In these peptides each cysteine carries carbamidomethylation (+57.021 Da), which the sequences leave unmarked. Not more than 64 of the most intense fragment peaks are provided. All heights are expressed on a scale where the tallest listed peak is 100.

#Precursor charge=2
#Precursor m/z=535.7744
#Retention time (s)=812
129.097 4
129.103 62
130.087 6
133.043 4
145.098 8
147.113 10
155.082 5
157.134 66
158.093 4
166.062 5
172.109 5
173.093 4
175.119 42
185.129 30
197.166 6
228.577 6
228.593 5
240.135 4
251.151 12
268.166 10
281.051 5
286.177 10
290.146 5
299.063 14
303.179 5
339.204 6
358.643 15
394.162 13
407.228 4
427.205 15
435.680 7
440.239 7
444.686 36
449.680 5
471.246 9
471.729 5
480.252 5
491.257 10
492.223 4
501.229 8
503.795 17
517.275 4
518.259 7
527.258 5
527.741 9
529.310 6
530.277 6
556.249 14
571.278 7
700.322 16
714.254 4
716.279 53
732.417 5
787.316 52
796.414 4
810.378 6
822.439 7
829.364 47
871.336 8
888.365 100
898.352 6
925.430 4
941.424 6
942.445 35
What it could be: {"KLEEMHQR": "99%"}
Modified residues: none; Elemental formula: C44H75N15O14S; Calculated monoisotopic mass: 1069.5339 Da; Mass error: +0.4 ppm; Intensity explained: 20%; Backbone bonds with an ion: 7 of 7; Species: Homo sapiens; Precursor neutral mass: 1069.534 Da; Order not fixed by the main ion series: none
Peak annotations: 829.364 y6, 175.119 y1, 942.445 y7, 700.322 y5, 440.239 y3, 571.278 y4, 527.258 parent-NH3++, 303.179 y2, 471.729 y7++, 158.093 y1-NH3, 925.430 y7-NH3
Probable co-eluting peptide: ALTACEHDR [z=2] - 185.129 b2, 286.177 b3, 290.146 y2, 427.205 y3, 556.249 y4, 716.279 y5, 787.316 y6, 888.365 y7

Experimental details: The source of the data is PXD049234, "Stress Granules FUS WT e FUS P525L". The analysed material came from Homo sapiens. Experimental condition: material: stress granule immunoprecipitate; genotype: FUS P525L; treatment: anti-GFP pull-down (GFP-G3BP1); stress: sodium arsenite 0.5 mM. enzyme=trypsin. Tandem mass spectra were obtained on Orbitrap Exploris 480 by means of HCD fragmentation.